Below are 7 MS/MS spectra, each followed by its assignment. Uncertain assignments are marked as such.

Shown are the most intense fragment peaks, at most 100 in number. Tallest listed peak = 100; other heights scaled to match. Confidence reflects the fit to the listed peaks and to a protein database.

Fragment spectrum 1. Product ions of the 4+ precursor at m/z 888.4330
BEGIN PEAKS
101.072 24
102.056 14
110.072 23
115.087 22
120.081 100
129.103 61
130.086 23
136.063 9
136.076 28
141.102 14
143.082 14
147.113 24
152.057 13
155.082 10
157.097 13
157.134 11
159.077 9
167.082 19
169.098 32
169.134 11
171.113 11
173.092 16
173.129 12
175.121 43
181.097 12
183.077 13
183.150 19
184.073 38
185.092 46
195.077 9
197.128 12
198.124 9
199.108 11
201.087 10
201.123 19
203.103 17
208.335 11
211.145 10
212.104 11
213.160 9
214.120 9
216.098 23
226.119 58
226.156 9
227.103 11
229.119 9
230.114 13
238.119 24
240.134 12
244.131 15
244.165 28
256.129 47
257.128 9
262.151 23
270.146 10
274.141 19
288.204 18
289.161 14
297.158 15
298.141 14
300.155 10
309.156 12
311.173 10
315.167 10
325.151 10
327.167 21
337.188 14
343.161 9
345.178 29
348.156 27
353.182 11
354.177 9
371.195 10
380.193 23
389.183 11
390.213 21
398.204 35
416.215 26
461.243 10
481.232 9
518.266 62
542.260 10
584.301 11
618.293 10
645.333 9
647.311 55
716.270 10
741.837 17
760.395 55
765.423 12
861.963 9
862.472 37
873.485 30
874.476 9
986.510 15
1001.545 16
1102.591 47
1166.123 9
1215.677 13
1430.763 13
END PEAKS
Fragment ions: y1 at 175.12; y2 at 262.15; y3 at 390.21; y4 at 518.27; y5 at 647.31; y6 at 760.40; y7 at 873.49; y8 at 1001.55; y9 at 1102.59; y10 at 1215.68; y12 at 1430.76; b2 at 203.10; b3 at 274.14; b4 at 345.18; b5 at 416.22; b7 at 584.30; b2-18 at 185.09; b3-18 at 256.13; b4-18 at 327.17; b5-18 at 398.20; internal-AAA at 214.12; internal-TAA-18 at 226.12; internal-AAP at 240.13; internal-TAA at 244.13; internal-VEA at 300.16; internal-AAAP at 311.17; internal-TAAA at 315.17; internal-NVE-18 at 325.15; internal-APAP at 337.19; internal-NVE at 343.16; internal-LEQ-18 at 353.18; internal-LEQ at 371.20; internal-PSSGNV at 542.26; Imm-Q at 101.07; Imm-E at 102.06
Ranked matches:
1. TTAAAPAPASTAS[Phospho]PSSGNVEASLSQITQLLEQQSR at M+1 - 50%
2. TTAAAPAPAS[Phospho]TASPSSGNVEASLSQITQLLEQQSR at M+1 - 15%
3. TTAAAPAPAST[Phospho]ASPSSGNVEASLSQITQLLEQQSR at M+1 - 10%
4. TTAAAPAPASTASPS[Phospho]SGNVEASLSQITQLLEQQSR at M+1 - 5%
The doubt is over which residue is modified.
Source protein: Coronin (crn, Q7RXM4)
Taxon: Neurospora crassa

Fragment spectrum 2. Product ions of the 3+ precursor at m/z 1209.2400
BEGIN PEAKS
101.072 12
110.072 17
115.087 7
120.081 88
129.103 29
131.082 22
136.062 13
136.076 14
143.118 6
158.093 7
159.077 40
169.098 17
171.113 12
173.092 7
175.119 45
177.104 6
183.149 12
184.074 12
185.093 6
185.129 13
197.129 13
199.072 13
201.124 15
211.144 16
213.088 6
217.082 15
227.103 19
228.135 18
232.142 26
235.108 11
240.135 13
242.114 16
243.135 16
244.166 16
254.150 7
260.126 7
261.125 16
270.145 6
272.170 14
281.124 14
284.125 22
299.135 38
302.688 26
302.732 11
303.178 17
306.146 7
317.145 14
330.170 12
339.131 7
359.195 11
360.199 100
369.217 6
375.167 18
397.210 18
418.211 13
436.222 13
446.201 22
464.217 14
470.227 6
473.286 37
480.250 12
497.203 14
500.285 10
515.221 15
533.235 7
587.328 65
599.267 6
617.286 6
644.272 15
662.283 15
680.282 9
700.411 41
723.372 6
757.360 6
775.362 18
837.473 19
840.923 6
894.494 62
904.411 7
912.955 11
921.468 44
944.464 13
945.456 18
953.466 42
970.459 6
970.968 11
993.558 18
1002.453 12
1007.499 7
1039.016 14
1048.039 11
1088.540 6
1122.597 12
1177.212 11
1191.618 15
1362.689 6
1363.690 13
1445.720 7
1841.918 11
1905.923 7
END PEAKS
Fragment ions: y1 at 175.12; y2 at 232.14; y3 at 303.18; y4 at 360.20; y5 at 473.29; y6 at 587.33; y7 at 700.41; y8 at 837.47; y9 at 894.49; y10 at 993.56; y11 at 1122.60; y19^2 at 1002.45; b2 at 159.08; b3 at 260.13; b4 at 317.15; b5 at 464.22; b7 at 680.28; y1-17 at 158.09; y12-98 at 1191.62; y14-98 at 1362.69; y19-98 at 1905.92; y19-98^2 at 953.47; y19-64^2 at 970.46; b3-18 at 242.11; b4-18 at 299.14; b5-18 at 446.20; b6-18 at 533.24; b7-18 at 662.28; b8-18 at 775.36; b9-18 at 904.41; a2 at 131.08; a5 at 436.22; internal-AV-28 at 143.12; internal-AV at 171.11; internal-AT at 173.09; internal-LP-28 at 183.15; internal-LA at 185.13; internal-SE-18 at 199.07; internal-SL at 201.12; internal-LP at 211.14; internal-SE at 217.08; internal-PE at 227.10; internal-LN at 228.14; internal-FS at 235.11; internal-EL at 243.14; internal-LM[Oxidation] at 261.13; internal-PEG at 284.13; internal-TGF at 306.15; internal-ASSL at 359.20; internal-GLPE at 397.21; Imm-H at 110.07; Imm-F at 120.08; y19-64^2 M+1 at 970.97; y14-98 M+1 at 1363.69
Ranked matches:
1. SATGFSELEASSLAVGLPEGLM[Oxidation]GNS[Phospho]EVGHLNIGAGR at M+2 - 99%
PTMs: oxidation on M22 and phosphorylation on S25
Cleavages seen: 17 of 35
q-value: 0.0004
Source protein: 2,3-bisphosphoglycerate-independent phosphoglycerate mutase (emp-6, Q7S5B2)
Taxon: Neurospora crassa

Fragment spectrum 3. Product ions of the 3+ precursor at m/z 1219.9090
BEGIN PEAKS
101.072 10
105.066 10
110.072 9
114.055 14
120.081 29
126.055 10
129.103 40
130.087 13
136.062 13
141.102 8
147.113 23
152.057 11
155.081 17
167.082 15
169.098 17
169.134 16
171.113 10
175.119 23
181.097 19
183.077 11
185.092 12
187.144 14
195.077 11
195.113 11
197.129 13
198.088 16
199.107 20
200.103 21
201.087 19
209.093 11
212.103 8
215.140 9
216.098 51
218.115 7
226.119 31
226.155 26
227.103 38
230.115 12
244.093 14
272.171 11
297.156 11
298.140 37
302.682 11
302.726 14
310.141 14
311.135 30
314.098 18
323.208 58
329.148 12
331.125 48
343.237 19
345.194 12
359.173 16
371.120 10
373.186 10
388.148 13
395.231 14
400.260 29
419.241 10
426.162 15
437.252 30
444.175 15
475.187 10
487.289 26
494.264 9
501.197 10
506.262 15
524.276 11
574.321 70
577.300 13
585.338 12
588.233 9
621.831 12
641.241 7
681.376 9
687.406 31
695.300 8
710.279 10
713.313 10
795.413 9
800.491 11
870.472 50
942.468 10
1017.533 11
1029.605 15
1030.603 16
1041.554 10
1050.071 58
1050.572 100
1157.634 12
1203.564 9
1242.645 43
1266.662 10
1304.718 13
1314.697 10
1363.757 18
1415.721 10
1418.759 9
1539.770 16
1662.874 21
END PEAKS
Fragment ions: y1 at 175.12; y5 at 585.34; y8 at 870.47; y9 at 1017.53; y12 at 1242.65; y12^2 at 621.83; y15 at 1539.77; Imm-F at 120.08
Ranked matches:
1. EDKTS[Phospho]EPESEPSPLPEAITPEAPGAFPSTPAIER at M+1 - 30%
2. EDKT[Phospho]SEPESEPSPLPEAITPEAPGAFPSTPAIER at M+1 - 15%
3. EDKTSEPESEPS[Phospho]PLPEAITPEAPGAFPSTPAIER at M+1 - 5%
4. EDKTSEPES[Phospho]EPSPLPEAITPEAPGAFPSTPAIER at M+1 - 5%
The doubt is over which residue is modified.

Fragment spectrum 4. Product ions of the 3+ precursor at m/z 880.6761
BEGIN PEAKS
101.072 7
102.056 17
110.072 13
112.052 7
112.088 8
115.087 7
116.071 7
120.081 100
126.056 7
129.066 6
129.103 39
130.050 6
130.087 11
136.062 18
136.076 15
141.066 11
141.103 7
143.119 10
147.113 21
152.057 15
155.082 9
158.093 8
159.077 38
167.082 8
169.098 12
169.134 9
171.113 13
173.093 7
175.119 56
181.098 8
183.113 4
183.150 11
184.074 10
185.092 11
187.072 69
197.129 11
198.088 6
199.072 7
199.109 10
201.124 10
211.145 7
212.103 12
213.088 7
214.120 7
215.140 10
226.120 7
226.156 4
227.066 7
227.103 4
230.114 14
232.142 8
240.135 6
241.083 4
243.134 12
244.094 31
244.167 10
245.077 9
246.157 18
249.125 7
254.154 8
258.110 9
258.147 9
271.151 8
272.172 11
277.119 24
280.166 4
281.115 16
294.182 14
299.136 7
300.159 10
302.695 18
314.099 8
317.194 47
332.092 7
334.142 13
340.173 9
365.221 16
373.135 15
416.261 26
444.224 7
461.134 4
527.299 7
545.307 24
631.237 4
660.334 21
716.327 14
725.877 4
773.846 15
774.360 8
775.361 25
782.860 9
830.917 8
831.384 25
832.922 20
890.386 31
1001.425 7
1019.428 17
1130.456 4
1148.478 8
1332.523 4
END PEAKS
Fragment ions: y1 at 175.12; y2 at 246.16; y3 at 317.19; y4 at 416.26; y5 at 545.31; y6 at 660.33; y7 at 775.36; y8 at 890.39; y9 at 1019.43; y10 at 1148.48; b2 at 187.07; b3 at 244.09; b4 at 373.14; y1-17 at 158.09; y5-18 at 527.30; y9-18 at 1001.43; y10-18 at 1130.46; y12-98 at 1332.52; b6-18 at 631.24; a2 at 159.08; internal-AG-28 at 101.07; internal-AG at 129.07; internal-GL-28 at 143.12; internal-GL at 171.11; internal-EL-28 at 215.14; internal-DE-18 at 227.07; internal-EL at 243.13; internal-DE at 245.08; internal-EF-28 at 249.13; internal-AGE at 258.11; internal-EF at 277.12; internal-LEG at 300.16; internal-GEF at 334.14; Imm-E at 102.06; Imm-R-17 at 112.09; Imm-F at 120.08
Ranked matches:
1. DAGEFELEGLM[Oxidation]S[Phospho]DEEDDDEVAAR at M+2 - 99%
PTMs: oxidation on M11 and phosphorylation on S12
Cleavages seen: 13 of 22
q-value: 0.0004
Source protein: YTP1 (NCU07739, Q7S0V3)
Taxon: Neurospora crassa

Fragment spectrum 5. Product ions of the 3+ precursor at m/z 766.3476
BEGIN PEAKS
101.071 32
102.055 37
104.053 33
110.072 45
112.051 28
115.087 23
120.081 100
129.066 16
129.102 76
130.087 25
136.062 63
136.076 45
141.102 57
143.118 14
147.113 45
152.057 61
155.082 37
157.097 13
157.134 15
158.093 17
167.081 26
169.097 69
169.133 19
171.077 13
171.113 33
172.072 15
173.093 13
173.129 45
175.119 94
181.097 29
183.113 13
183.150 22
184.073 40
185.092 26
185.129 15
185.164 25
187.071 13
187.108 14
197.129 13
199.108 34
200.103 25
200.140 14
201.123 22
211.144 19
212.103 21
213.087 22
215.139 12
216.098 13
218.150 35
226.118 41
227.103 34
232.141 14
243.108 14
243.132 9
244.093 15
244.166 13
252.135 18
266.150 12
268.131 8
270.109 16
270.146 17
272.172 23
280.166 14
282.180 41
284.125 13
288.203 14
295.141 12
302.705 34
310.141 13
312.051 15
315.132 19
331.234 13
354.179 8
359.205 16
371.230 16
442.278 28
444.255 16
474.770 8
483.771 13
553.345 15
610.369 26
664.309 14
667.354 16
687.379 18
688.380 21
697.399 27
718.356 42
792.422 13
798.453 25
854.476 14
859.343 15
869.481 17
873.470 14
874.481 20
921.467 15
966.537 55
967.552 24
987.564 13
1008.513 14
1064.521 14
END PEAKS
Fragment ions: y1 at 175.12; y2 at 288.20; y10 at 1064.52; b2 at 200.10; b3 at 315.13; b9 at 859.34; y1-17 at 158.09; y5-98 at 553.35; y6-98 at 610.37; y7-98 at 697.40; y8-98 at 798.45; y9-98 at 869.48; y10-98 at 966.54; y10-98^2 at 483.77; Imm-Q at 101.07; Imm-E at 102.06; Imm-M at 104.05
Ranked matches:
1. AQDAGDVSDMLEPATSGPS[Phospho]VLR at M+1 - 90%
2. AQDAGDVSDMLEPATS[Phospho]GPSVLR at M+1 - 10%
The doubt is over which residue is modified.
PTMs: phosphorylation on S19
Cleavages seen: 6 of 21
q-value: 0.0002
Source protein: Uncharacterized protein (NCU03083, Q7SDS7)
Taxon: Neurospora crassa

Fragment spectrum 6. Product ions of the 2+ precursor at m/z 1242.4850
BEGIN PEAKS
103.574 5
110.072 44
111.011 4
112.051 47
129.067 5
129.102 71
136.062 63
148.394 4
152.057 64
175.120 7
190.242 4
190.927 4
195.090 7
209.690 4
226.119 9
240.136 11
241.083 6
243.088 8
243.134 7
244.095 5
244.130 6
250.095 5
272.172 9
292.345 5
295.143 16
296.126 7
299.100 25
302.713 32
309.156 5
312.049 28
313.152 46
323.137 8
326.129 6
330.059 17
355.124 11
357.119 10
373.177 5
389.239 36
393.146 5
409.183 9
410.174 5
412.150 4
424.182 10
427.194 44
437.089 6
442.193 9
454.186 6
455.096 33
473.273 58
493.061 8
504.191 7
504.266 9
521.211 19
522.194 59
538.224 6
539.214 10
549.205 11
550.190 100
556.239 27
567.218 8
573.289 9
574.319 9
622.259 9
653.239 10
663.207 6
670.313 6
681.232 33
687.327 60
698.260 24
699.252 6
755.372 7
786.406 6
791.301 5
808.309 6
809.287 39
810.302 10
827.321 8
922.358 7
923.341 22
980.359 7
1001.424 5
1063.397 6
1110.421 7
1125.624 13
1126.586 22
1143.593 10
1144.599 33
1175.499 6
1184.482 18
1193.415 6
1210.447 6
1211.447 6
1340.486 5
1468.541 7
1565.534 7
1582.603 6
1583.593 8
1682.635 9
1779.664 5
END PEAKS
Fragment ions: y3 at 389.24; y4 at 504.27; b5 at 567.22; b6 at 698.26; y2-18 at 243.13; y5-98 at 573.29; y6-98 at 687.33; y7-98 at 786.41; y9-17 at 1110.42; b2-17 at 241.08; b3-18 at 355.12; b4-18 at 412.15; b5-18 at 549.21; b5-17 at 550.19; b6-17 at 681.23; b7-18 at 808.31; b7-17 at 809.29; b8-18 at 922.36; b8-17 at 923.34; b9-17 at 980.36; b11-17 at 1210.45; b13-17 at 1468.54; b14-18^2 at 791.30; internal-GHM at 326.13; internal-GHMQ at 454.19; Imm-H at 110.07; b11-17 M+1 at 1211.45
Ranked matches:
1. QEDGHMQNGTEEENVNS[Phospho]DKEL at M+1 - 90%
PTMs: phosphorylation on S17
Cleavages seen: 4 of 20
Source protein: Uncharacterized protein (NCU08922, Q1K668)
Taxon: Neurospora crassa

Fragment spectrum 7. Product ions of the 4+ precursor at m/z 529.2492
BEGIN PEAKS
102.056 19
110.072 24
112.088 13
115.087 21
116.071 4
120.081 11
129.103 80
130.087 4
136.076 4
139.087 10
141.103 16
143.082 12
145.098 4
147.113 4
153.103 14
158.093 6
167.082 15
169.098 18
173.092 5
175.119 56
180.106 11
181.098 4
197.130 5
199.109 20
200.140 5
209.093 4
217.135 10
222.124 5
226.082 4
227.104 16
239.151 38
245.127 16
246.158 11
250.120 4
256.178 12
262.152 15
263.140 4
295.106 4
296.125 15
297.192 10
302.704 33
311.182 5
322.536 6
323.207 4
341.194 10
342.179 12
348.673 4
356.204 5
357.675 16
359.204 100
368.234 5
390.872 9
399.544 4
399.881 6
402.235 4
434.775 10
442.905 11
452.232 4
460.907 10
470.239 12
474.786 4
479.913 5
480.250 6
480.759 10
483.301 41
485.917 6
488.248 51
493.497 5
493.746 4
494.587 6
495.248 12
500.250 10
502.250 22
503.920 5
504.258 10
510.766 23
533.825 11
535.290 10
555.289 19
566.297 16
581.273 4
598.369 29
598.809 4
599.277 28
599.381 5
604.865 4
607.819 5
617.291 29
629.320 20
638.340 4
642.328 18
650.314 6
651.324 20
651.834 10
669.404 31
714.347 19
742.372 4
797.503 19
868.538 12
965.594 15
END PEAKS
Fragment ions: y1 at 175.12; y2 at 262.15; y3 at 359.20; y3^2 at 180.11; y4 at 488.25; y5 at 617.29; y6 at 714.35; y6^2 at 357.68; b2 at 256.18; b5 at 555.29; b6^2 at 356.20; b8^2 at 502.25; b9^2 at 566.30; y1-17 at 158.09; y2-17 at 245.13; y3-18 at 341.19; y3-17 at 342.18; y4-18 at 470.24; y5-18 at 599.28; y6-18^2 at 348.67; b2-17 at 239.15; b2-17^2 at 120.08; b8-17^2 at 493.75; b10-98^2 at 607.82; Imm-E at 102.06; Imm-R-17 at 112.09; Imm-Y at 136.08
Ranked matches:
1. VRPSDRYEKT[Phospho]SPEEPSR at M+1 - 55%
2. VRPSDRYEKTS[Phospho]PEEPSR at M+1 - 45%
The doubt is over which residue is modified.
Source protein: NADPH oxidase regulator NoxR (nor-1, Q7SBV8)
Taxon: Neurospora crassa

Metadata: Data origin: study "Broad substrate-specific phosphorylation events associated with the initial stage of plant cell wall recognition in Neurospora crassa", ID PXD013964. Organism of origin: Neurospora crassa. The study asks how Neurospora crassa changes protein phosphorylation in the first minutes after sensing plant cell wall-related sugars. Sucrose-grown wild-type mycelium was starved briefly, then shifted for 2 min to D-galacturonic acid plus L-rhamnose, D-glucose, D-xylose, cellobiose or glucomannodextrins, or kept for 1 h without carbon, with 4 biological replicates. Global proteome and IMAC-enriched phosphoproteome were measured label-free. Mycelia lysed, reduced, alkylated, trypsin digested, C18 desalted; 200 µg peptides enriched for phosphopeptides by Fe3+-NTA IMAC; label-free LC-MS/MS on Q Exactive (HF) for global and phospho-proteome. Digestion enzyme: trypsin.